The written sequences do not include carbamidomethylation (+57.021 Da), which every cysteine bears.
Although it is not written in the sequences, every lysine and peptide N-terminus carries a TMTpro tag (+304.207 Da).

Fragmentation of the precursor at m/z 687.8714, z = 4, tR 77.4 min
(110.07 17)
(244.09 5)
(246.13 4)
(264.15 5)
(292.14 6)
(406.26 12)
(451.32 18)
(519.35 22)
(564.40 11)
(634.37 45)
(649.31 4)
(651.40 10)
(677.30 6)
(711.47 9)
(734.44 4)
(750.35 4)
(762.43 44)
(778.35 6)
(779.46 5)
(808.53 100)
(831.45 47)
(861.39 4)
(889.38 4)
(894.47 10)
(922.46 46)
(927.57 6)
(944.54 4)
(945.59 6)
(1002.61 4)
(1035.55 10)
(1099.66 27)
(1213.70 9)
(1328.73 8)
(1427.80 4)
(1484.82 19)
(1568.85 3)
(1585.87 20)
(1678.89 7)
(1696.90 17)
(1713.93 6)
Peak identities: y1+ +K 451.32, y2+ +I 564.40, y3+ +F 711.47, y4+ +P 808.53, y5+ +H 945.59, y6+ +G 1002.61, y7+ +P 1099.66, y8+ +N 1213.70, y9+ +D 1328.73, y10+ +V 1427.80, y11+ +G 1484.82, y12+ +T 1585.87, y13+ +Q 1713.93, b1+ +T 406.26, b2+ +L 519.35, b3+ +D 634.37, b4+ +Q 762.43, b5+ +C 922.46, b6+ +I 1035.55, y12-NH3+ 1568.85, y13-NH3+ 1696.90, a4+ 734.44, a5+ 894.47, internal DQ 244.09, internal PGH 292.14, Imm-H 110.07
Proposed peptide: TLDQCIQTGVDNPGHPFIK (very strong)
Modified residues: only the fixed ones; Molecular formula: C109[13C]14H196N28[15N]4O36S; Calculated mass: 2747.4562 Da; Mass error: +0.1 ppm; Share of listed intensity explained: 81%; Precursor neutral mass: 2747.456 Da; Peptide ends: one end was not made by the enzyme; Residues whose order the peaks leave open: none

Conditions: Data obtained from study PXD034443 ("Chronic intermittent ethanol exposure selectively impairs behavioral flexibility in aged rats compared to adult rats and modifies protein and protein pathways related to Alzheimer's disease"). The sample was taken from Rattus norvegicus. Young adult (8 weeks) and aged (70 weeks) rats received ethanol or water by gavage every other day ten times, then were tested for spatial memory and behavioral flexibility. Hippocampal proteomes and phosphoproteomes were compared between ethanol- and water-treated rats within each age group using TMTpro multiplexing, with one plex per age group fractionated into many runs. Experimental condition: material: hippocampus; time: young adult (8 weeks old at start); tmt mix: ethanol gavage and water gavage rats; fraction: 3. The proteins had been digested by trypsin. These spectra were measured on Q Exactive HF.